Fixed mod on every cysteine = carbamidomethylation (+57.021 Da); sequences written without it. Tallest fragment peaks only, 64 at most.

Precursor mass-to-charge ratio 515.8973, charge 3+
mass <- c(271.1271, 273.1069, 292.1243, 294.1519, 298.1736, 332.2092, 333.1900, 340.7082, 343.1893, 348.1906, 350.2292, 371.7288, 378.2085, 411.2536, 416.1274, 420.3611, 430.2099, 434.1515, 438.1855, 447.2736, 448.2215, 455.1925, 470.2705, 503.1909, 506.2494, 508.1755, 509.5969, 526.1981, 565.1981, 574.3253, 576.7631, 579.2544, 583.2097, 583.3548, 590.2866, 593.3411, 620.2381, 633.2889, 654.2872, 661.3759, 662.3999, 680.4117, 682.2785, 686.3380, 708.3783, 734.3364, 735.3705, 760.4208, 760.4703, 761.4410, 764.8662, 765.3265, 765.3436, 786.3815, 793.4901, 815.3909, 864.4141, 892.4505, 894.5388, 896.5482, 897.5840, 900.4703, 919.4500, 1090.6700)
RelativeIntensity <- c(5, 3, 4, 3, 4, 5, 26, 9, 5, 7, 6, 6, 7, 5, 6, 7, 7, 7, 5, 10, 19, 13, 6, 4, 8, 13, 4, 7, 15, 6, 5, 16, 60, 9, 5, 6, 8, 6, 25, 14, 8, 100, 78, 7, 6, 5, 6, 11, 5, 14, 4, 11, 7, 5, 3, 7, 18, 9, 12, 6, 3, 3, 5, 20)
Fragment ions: y2 = 333.1900, y3-H2O = 430.2099, y3 = 448.2215, b5-H2O = 508.1755, b5 = 526.1981, b6-H2O = 565.1981, y4 = 579.2544, b6 = 583.2097, a7 = 654.2872, b7 = 682.2785, y5 = 765.3436, y6 = 864.4141
Proposed sequence: HGTDDGVVWMN[Deamidated]WK (very high)
PTMs: deamidation on N11; Theoretical neutral mass: 1544.6718 Da; Share of listed intensity explained: 39%; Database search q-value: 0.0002; Source protein: Fibrinogen beta chain (FGB, P02675); Protein positions: 459-471; Species: Homo sapiens; Measured neutral mass: 1544.670 Da; Residues whose order the peaks leave open: H1-D5, W12-K13

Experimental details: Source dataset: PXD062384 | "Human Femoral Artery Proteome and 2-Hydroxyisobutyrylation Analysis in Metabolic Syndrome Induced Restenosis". Sample source (organism): Homo sapiens. The enzyme used for digestion was trypsin. Note that the instrument was timsTOF Pro. Note that fragments of known charge are reported as if singly charged.